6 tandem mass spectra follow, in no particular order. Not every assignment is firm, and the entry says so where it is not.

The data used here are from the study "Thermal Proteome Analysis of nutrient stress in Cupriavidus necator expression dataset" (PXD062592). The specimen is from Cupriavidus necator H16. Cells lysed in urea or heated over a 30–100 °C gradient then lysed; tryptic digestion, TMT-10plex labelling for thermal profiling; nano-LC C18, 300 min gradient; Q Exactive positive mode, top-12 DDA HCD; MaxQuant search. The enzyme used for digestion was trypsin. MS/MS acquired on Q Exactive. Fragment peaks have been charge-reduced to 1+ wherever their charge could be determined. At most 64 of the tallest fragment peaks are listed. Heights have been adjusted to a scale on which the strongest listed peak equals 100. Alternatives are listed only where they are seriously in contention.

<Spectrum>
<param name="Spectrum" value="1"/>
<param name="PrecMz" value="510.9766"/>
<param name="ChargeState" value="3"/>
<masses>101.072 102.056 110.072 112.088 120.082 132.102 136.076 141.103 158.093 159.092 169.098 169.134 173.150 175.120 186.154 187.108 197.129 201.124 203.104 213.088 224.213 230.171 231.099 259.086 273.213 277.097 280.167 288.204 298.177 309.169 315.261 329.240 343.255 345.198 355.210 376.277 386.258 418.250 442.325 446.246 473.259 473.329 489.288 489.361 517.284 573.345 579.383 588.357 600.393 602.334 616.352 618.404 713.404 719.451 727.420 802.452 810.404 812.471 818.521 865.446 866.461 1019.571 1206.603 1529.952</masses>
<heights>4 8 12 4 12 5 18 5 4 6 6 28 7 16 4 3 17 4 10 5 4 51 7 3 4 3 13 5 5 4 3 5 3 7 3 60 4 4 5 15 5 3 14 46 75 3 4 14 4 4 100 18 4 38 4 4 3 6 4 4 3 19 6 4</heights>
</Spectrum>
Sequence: (tmt)-DTAVPVTELK(tmt), confident
Molecular formula: C63[13C]8H121N13[15N]2O21
Matched intensity: 72%
Protein: 2-oxoglutarate dehydrogenase E1 component (odhA, Q59106)
Position in protein: 552-561
Neutral mass: 1529.908 Da
Order taken from the database: none
Assigned peaks:
616.352,b4
517.284,b3
376.277,y1
230.171,whole tag
489.361,y2
719.451,y4
169.134,int VP-CO
618.404,y3
197.129,int VP
446.246,b2
489.288,a3
588.357,a4
280.167,int PVT-H2O
203.104,int TE-CO
102.056,immonium E
345.198,b1
231.099,int TE
812.471,b6
298.177,int PVT
213.088,int TE-H2O
818.521,y5
201.124,int VT
600.393,y3-H2O
418.250,a2
713.404,b5

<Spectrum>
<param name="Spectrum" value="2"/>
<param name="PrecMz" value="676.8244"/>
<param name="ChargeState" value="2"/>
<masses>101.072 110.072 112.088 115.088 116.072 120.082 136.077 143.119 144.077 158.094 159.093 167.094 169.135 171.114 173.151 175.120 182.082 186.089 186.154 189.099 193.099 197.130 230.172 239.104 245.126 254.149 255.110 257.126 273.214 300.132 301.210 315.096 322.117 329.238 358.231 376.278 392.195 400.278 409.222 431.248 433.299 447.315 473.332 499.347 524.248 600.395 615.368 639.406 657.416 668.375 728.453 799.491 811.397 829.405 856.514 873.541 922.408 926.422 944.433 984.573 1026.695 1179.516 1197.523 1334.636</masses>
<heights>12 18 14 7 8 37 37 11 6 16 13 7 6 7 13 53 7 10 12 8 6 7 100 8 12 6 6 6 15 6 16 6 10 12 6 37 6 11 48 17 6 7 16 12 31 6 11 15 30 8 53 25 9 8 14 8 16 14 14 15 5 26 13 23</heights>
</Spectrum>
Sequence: no peptide assigned
Neutral mass: 1351.634 Da

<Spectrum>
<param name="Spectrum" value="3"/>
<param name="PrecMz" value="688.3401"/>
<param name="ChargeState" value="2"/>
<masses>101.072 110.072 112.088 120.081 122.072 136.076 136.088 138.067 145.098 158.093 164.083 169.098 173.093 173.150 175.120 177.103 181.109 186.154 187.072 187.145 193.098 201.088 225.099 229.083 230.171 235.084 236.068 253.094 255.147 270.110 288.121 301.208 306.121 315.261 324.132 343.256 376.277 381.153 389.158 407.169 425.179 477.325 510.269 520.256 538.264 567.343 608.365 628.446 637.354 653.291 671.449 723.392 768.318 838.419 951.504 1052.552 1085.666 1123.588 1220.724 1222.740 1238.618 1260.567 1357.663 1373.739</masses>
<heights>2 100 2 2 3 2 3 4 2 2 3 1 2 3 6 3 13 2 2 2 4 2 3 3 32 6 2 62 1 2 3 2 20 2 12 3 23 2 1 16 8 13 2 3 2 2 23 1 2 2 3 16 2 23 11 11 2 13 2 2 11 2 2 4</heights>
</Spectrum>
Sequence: HDATIDDMTK(tmt), confident
Molecular formula: C54[13C]4H95N14[15N]O21S
Matched intensity: 81%
Protein: Beta-ketothiolase BktB (bktB, Q0KBP1)
Position in protein: 222-231
Neutral mass: 1374.666 Da
Order taken from the database: none
Assigned peaks:
110.072,immonium H
253.094,b2
230.171,whole tag
608.365,y3
376.277,y1
838.419,y5
306.121,b3-H2O
723.392,y4
407.169,b4-H2O
477.325,y2
1123.588,y8
324.132,b3
951.504,y6
1052.552,y7
1238.618,y9
425.179,b4
235.084,b2-H2O
520.256,b5-H2O
225.099,a2
288.121,int DAT
653.291,b6
145.098,int AT-CO
173.093,int AT
270.110,int DAT-H2O
768.318,b7
187.072,int DA
510.269,a5
538.264,b5

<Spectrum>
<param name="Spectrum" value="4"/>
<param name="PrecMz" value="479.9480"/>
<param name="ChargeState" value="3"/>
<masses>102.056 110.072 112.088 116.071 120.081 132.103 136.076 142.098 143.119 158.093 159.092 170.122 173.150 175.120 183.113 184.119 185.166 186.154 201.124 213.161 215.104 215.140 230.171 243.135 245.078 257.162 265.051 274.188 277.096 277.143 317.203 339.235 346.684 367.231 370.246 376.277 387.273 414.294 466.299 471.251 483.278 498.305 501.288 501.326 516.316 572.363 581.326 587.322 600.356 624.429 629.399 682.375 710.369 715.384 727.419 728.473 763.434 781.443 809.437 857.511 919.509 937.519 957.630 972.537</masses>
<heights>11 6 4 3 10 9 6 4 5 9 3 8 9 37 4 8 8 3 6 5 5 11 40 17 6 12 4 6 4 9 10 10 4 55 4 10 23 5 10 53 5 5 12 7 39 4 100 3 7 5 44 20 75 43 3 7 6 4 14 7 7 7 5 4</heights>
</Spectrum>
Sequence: (tmt)-HVDEVLEIVR, confident
Molecular formula: C61[13C]4H109N16[15N]O19
Matched intensity: 69%
Protein: thioredoxin-dependent peroxiredoxin (H16_A2269, Q0K9F5)
Position in protein: 143-152
Neutral mass: 1436.822 Da
Order taken from the database: none
Assigned peaks:
581.326,b3
710.369,b4
367.231,b1
629.399,y5
230.171,whole tag
516.316,y4
175.120,y1
387.273,y3
682.375,a4
243.135,int LE
809.437,b5
257.162,y2-NH3
102.056,immonium E
215.140,int LE-CO
339.235,a1
466.299,b2
158.093,y1-NH3
185.166,int VL-CO
184.119,b1++
728.473,y6
857.511,y7
274.188,y2
245.078,int DE
110.072,immonium H
213.161,int VL
498.305,y4-H2O
215.104,int VD
781.443,a5
370.246,y3-NH3
972.537,y8
346.684,b4-H2O++
112.088,immonium R-NH3

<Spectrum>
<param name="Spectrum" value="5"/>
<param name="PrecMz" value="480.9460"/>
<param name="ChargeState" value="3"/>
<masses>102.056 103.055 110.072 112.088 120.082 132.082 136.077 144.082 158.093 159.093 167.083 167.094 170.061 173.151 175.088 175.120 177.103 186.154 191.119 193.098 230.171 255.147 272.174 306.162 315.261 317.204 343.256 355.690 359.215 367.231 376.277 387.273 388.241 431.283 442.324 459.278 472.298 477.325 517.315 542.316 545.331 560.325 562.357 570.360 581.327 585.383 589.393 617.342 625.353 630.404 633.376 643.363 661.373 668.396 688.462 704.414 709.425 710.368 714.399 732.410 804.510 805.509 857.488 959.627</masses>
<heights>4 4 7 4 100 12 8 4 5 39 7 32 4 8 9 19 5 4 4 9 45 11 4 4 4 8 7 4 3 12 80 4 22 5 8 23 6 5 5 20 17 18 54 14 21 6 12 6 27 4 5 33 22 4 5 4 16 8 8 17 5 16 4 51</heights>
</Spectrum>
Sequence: (tmt)-SAATTAFWK(tmt), confident
Molecular formula: C62[13C]8H107N13[15N]2O17
Matched intensity: 57%
Protein: Elongation factor G (fusA, Q0K611)
Position in protein: 65-73
Neutral mass: 1439.816 Da
Order taken from the database: none
Assigned peaks:
120.082,immonium F
376.277,y1
562.357,y2
230.171,whole tag
159.093,immonium W
643.363,b5-H2O
459.278,b3
661.373,b5
388.241,b2
542.316,b4-H2O
560.325,b4
545.331,y2-NH3
732.410,b6
709.425,y3
714.399,b6-H2O
317.204,b1
633.376,a5
431.283,a3
704.414,a6

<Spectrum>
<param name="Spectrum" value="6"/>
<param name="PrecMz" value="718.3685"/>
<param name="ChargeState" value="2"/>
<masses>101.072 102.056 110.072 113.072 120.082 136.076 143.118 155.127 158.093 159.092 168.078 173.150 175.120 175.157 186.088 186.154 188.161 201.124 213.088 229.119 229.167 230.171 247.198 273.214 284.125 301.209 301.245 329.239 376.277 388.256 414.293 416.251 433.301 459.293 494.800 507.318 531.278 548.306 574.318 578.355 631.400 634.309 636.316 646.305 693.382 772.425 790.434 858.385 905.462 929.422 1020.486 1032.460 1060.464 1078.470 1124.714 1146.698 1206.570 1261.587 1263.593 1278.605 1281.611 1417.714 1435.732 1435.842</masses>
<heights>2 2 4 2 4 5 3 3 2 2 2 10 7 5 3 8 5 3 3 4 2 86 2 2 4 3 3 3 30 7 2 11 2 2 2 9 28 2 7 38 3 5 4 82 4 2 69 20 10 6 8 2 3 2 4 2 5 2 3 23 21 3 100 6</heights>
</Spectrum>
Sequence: (tmt)-WDDPDAMK(tmt), confident
Molecular formula: C58[13C]8H100N12[15N]2O19S
Matched intensity: 74%
Protein: ABC-type transporter, periplasmic component: NitT family (H16_A0359, Q0KER1)
Position in protein: 339-346
Neutral mass: 1434.722 Da
Order taken from the database: none
Assigned peaks:
1435.732,p
230.171,whole tag
646.305,b3
790.434,y5
578.355,y3
376.277,y1
531.278,b2
858.385,b5
416.251,b1
905.462,y6
507.318,y2
1020.486,y7
388.256,a1
929.422,b6
693.382,y4
284.125,int PDA
213.088,int DP
1060.464,b7
159.092,immonium W
772.425,y5-H2O